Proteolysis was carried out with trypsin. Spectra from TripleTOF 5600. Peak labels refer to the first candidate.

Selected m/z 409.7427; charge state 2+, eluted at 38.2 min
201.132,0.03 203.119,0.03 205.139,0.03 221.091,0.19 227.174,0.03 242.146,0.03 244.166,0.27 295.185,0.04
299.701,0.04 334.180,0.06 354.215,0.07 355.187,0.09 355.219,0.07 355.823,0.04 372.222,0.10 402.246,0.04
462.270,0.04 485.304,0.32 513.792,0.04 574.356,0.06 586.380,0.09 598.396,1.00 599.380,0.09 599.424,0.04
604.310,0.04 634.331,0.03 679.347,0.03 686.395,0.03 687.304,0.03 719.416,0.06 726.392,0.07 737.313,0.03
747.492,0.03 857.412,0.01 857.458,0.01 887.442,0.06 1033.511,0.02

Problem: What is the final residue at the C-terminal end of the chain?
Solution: The residue is lysine (K).

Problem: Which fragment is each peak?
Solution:
y5	598.396
y4	485.304
y2	244.166
b2	221.091
y3	372.222
y3-H2O	354.215
b3	334.180
y5^2+	299.701
int. LL	227.174

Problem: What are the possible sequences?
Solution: GYLLQPK
Assignment confidence: 0.98

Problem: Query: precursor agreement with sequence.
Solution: Theory gives m/z 409.7422; the error is then +1.3 ppm.

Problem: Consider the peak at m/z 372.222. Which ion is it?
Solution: At m/z 372.222: y3, corresponding to the last 3 residues (QPK), charge 1+.